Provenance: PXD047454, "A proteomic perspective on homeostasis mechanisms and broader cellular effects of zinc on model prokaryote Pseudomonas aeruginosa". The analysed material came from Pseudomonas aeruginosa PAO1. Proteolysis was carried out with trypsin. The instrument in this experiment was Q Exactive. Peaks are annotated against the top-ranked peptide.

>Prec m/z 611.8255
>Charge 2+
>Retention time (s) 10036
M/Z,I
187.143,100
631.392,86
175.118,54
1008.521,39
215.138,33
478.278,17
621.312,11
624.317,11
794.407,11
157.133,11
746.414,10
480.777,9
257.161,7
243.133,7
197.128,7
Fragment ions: 175.118 y1 +R, 631.392 y5, 746.414 y6 +D, 1008.521 y8 +FD, 215.138 b2 +TL, 257.161 y2-NH3, 197.128 b2-H2O, 187.143 a2
ID: TLFDDPLFVR (90%)
Modified residues: none
Formula: C58H87N13O16
Calculated monoisotopic mass: 1221.6394 Da
Error: -2.4 ppm
Intensity explained: 82%
Source protein: Transcriptional regulator MexT (mexT, Q9I0Z0)
Location: 92-101